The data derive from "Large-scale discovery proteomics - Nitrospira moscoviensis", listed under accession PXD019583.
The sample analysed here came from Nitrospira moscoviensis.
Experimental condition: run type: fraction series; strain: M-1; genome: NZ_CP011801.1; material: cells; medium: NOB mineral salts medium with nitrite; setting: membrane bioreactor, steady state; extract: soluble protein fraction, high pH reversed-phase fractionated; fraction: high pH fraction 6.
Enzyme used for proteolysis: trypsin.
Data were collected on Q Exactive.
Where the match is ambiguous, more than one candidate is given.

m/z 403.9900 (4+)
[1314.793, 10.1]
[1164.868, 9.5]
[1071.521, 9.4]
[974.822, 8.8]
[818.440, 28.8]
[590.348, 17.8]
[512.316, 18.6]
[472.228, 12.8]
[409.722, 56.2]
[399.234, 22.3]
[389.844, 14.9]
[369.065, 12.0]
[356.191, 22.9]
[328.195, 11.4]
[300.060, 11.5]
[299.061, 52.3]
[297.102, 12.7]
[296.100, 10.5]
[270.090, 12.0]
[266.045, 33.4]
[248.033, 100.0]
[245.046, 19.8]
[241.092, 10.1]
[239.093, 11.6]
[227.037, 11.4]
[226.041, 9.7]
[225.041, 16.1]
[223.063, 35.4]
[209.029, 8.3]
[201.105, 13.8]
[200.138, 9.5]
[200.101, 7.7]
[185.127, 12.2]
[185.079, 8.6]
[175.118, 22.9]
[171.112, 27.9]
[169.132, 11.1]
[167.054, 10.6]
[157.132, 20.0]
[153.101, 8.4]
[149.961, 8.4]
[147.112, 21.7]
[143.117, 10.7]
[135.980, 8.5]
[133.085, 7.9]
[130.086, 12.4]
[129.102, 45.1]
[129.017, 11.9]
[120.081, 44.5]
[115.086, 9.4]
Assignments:
m/z 147.11: y1+
m/z 590.35: y5+
m/z 818.44: y7+
m/z 409.72: y7++
m/z 200.14: b2+
m/z 328.20: b4+
m/z 399.23: b5+
m/z 512.32: b6+
m/z 129.10: y1-H2O+
m/z 130.09: y1-NH3+
m/z 200.10: int(GAA)
Leading candidate: AKGAAIVALPMKDTVK (90%)
Mods: none; Formula: C72H129N19O20S; Calculated mass: 1611.9382 Da; Precursor error: -4.5 ppm; Matched intensity: 27%; Bonds covered: 7 of 15; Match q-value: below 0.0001; Protein: 2-C-methyl-D-erythritol 4-phosphate cytidylyltransferase (ispD, A0A0K2GGX3); Order not shown by the fragments: A1-K2, G3-A4, V7-L9, P10-M11, K12-V15